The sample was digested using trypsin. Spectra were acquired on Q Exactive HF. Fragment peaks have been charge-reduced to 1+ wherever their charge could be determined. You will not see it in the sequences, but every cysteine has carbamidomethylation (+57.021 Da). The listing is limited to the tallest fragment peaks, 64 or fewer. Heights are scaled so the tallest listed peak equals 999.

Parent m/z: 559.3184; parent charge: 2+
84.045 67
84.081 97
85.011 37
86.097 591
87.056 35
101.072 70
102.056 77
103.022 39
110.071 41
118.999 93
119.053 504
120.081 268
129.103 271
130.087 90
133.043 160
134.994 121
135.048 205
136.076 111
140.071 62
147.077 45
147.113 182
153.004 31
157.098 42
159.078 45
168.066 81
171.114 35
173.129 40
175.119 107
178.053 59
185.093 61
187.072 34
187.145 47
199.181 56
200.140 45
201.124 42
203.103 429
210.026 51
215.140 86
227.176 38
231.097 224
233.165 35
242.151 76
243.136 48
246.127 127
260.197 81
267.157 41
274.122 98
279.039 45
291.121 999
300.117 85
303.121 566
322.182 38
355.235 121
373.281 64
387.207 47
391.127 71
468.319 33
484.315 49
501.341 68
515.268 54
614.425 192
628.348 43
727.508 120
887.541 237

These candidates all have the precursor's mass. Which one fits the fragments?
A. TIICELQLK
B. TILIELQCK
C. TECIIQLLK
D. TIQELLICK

C, i.e. TECIIQLLK.

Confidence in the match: 0.99
Explained peaks: 84.045: immonium E-H2O | 84.081: immonium K-NH3 | 86.097: immonium L/I | 101.072: immonium Q | 102.056: immonium E | 129.103: y1-H2O | 130.087: y1-NH3 | 133.043: immonium C(cam) | 147.113: y1 | 203.103: a2 | 231.097: b2 | 260.197: y2 | 355.235: int IIQ | 373.281: y3 | 387.207: int CII | 391.127: b3 | 468.319: int IIQL | 484.315: y4-NH3 | 501.341: y4 | 515.268: int CIIQ | 614.425: y5 | 727.508: y6 | 887.541: y7